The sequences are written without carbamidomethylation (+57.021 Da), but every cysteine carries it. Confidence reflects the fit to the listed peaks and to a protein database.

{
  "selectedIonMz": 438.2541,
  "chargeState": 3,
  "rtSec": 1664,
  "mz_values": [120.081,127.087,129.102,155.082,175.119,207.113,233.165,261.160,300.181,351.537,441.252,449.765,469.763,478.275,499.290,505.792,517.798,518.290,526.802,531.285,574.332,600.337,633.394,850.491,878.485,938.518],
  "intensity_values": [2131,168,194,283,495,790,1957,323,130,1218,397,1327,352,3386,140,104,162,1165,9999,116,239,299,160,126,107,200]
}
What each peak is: 175.12 [y1 +R] | 574.33 [y5] | 449.77 [y8^2 +PAR] | 478.28 [y9^2 +G] | 526.80 [y10^2 +P] | 351.54 [y10^3] | 600.34 [y11^2 +F] | 261.16 [b2 +LF] | 441.25 [y8-NH3^2] | 938.52 [y9-NH3] | 469.76 [y9-NH3^2] | 517.80 [y10-H2O^2] | 518.29 [y10-NH3^2] | 233.17 [a2] | 127.09 [int PG-CO] | 155.08 [int PG] | 120.08 [Imm-F]
Putative peptide: LFPGPARASQLR (very strong)
Precursor mass error: -0.5 ppm; Matched intensity: 93%; Bond coverage: 6 of 11; Neutral mass: 1311.740 Da; Residues the ladder does not order: P5-R7, A8-L11

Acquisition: Sample details: run type: standard. Spectra were acquired by HCD fragmentation. Source: synthetic peptides.